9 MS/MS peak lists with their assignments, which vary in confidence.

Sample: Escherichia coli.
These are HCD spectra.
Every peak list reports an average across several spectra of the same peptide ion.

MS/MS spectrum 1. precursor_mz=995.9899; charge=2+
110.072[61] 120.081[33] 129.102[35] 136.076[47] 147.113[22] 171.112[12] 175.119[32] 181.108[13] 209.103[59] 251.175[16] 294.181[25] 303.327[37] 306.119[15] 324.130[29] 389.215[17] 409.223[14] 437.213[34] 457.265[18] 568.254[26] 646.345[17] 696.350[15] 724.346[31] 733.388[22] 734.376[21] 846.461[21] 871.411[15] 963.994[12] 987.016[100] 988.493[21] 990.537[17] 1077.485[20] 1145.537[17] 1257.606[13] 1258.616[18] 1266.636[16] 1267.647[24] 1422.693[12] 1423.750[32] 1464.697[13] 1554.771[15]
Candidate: HADLMGVFC[+57.0215]ILSGSLN[+0.9840]QK
Reliability: fairly confident
Calculated mass: 1989.9652 Da
Source protein: Phosphoserine phosphatase (serB, P0AGB0)
Peak assignments: 147.113 y1 | 734.376 y7 | 1267.647 y11 | 1554.771 y14 | 209.103 b2 | 324.130 b3 | 437.213 b4 | 568.254 b5 | 724.346 b7 | 871.411 b8 | 1257.606 b11 | 129.102 y1-H2O | 306.119 b3-H2O | 181.108 a2 | 409.223 a4 | 696.350 a7 | 110.072 immonium H | 120.081 immonium F | 1258.616 b11 isotope

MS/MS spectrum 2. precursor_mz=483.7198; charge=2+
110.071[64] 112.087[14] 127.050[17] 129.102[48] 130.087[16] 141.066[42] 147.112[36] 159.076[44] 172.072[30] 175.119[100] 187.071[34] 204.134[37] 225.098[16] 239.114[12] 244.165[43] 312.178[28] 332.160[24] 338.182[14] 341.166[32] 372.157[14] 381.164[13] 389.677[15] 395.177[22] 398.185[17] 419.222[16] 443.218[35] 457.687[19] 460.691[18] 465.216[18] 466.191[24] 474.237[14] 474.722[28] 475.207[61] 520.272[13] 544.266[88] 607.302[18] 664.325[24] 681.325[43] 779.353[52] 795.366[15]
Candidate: GNNHTMHR
Reliability: confident
Calculated mass: 965.4250 Da
Source protein: Voltage-gated potassium channel Kch (kch, P31069)
Peak assignments: 175.119 y1 | 312.178 y2 | 443.218 y3 | 544.266 y4 | 681.325 y5 | 341.166 y5++ | 795.366 y6 | 398.185 y6++ | 172.072 b2 | 332.160 y5-H2O++ | 389.677 y6-NH3++ | 475.207 precursor-NH3++ | 239.114 internal HT | 110.071 immonium H | 112.087 immonium R-NH3

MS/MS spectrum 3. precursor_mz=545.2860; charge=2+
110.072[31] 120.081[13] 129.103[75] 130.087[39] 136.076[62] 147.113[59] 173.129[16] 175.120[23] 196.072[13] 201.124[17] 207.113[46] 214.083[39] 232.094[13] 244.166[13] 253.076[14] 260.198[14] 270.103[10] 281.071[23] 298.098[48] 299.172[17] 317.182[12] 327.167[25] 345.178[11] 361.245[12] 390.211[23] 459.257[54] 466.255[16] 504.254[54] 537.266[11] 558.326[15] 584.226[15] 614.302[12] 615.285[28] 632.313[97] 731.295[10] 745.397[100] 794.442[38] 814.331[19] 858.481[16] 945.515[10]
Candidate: GSSLLQNGTGR
Reliability: confident
Calculated mass: 1088.5574 Da
Peak assignments: 175.120 y1 | 390.211 y4 | 504.254 y5 | 632.313 y6 | 745.397 y7 | 858.481 y8 | 945.515 y9 | 232.094 b3 | 345.178 b4 | 614.302 y6-H2O | 615.285 y6-NH3 | 214.083 b3-H2O | 327.167 b4-H2O | 317.182 a4

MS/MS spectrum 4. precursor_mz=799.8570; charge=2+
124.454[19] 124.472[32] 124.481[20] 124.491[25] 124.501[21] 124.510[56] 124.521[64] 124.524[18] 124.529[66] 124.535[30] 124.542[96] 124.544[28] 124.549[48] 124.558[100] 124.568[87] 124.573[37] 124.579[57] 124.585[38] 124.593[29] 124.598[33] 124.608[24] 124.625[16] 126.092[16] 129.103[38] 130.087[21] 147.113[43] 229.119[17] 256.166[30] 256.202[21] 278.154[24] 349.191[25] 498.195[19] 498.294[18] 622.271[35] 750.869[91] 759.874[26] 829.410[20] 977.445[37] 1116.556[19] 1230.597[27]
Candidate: GRS[+79.9663]QLPGMVEDAMK
Reliability: fairly confident
Calculated mass: 1597.6994 Da
Source protein: S-(hydroxymethyl)glutathione dehydrogenase (frmA, P25437)
Peak assignments: 147.113 y1 | 278.154 y2 | 349.191 y3 | 977.445 y9 | 622.271 b5 | 129.103 y1-H2O | 130.087 y1-NH3 | 750.869 precursor-H3PO4++

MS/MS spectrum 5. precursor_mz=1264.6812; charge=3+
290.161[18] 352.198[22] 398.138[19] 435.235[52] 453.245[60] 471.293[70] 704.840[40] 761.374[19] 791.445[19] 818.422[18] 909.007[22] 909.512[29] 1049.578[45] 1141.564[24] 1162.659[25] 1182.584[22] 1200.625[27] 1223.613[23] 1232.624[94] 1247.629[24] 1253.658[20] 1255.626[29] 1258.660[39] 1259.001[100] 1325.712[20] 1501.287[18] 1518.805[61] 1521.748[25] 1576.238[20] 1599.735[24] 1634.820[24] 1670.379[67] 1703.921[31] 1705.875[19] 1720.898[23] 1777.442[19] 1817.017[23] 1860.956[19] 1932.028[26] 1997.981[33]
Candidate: HTITPQLSTEDNALLLIDLGKGNNALGATALAQVYR
Reliability: fairly confident
Calculated mass: 3791.0218 Da
Source protein: Phosphoribosylformylglycinamidine synthase (purL, P15254)
Peak assignments: 1049.578 y10 | 1162.659 y11 | 1518.805 y15 | 1703.921 y17 | 1817.017 y18 | 909.007 y18++ | 1932.028 y19 | 1501.287 y29++ | 1670.379 y32++ | 1720.898 y33++ | 1777.442 y34++ | 352.198 b3 | 453.245 b4 | 791.445 b7 | 1223.613 b11 | 704.840 b13++ | 1521.748 b14 | 761.374 b14++ | 1634.820 b15 | 1860.956 b17 | 435.235 b4-H2O | 1258.660 precursor-H2O+++ | 1259.001 precursor-NH3+++ | 909.512 y18++ isotope

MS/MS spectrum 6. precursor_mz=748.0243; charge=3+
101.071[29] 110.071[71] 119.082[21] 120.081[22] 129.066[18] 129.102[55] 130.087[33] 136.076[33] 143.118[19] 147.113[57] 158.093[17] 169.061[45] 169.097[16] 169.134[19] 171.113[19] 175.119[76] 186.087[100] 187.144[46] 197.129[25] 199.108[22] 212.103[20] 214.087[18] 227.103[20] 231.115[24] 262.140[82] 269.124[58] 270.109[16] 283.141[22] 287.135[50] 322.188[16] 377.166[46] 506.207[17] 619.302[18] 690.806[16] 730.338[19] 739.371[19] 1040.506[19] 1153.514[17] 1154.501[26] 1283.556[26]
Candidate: GQTLTQATSDAQGHVQLEN[+0.9840]DK
Reliability: fairly confident
Calculated mass: 2241.0509 Da
Source protein: Alpha-2-macroglobulin (yfhM, P76578)
Peak assignments: 147.113 y1 | 262.140 y2 | 377.166 y3 | 506.207 y4 | 619.302 y5 | 1040.506 y9 | 186.087 b2 | 287.135 b3 | 129.102 y1-H2O | 130.087 y1-NH3 | 169.061 b2-NH3 | 269.124 b3-H2O | 270.109 b3-NH3 | 158.093 a2 | 101.071 immonium Q | 110.071 immonium H

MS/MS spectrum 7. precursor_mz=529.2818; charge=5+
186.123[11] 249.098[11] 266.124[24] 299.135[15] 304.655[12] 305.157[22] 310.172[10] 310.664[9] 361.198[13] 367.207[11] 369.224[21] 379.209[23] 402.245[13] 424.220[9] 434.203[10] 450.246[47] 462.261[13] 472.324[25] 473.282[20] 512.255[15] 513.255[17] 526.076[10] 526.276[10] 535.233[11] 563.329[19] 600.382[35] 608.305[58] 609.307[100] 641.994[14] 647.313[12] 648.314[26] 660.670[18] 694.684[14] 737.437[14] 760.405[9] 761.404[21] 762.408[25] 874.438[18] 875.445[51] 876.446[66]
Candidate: HQLALTGDEDRLQLEWHQALLR
Reliability: fairly confident
Calculated mass: 2641.3725 Da
Peak assignments: 472.324 y4 | 600.382 y5 | 737.437 y6 | 369.224 y6++ | 462.261 y7++ | 266.124 b2 | 379.209 b3 | 450.246 b4 | 563.329 b5 | 249.098 b2-NH3

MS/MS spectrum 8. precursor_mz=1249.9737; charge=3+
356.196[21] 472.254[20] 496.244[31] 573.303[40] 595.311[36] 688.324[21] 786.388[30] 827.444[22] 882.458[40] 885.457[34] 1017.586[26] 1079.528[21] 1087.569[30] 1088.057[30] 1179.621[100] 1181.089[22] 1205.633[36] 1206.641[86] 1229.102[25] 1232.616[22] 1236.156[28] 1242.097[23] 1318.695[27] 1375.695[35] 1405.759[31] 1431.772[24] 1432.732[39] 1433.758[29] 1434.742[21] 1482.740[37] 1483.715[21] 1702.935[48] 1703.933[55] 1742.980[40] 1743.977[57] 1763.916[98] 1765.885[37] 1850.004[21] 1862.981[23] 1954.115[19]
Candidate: GLSSYPHPKLMPEFWQFPTVSMGLGPIGAIYQAK
Reliability: tentative
Peak assignments: 1017.586 y10 | 1405.759 y14 | 1702.935 y17 | 1850.004 y18 | 1765.885 b32++ | 1703.933 y17 isotope

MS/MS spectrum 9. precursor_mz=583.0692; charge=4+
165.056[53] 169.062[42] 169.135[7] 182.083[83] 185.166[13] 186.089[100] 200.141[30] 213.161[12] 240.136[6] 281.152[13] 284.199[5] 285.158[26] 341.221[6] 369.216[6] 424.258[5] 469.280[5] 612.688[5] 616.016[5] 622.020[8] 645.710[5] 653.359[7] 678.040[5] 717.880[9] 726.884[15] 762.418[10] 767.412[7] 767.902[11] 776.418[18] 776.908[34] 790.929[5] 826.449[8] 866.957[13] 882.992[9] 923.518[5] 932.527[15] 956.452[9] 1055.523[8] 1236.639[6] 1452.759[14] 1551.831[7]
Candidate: GQVLAKPGTIKPHTKFESEVY
Reliability: fairly confident
Calculated mass: 2328.2478 Da
Peak assignments: 182.083 y1 | 281.152 y2 | 866.957 y15++ | 186.089 b2 | 285.158 b3 | 469.280 b5 | 169.062 b2-NH3 | 185.166 internal VL-CO | 200.141 internal AK | 213.161 internal VL | 284.199 internal VLA | 341.221 internal QVL | 369.216 internal PGTI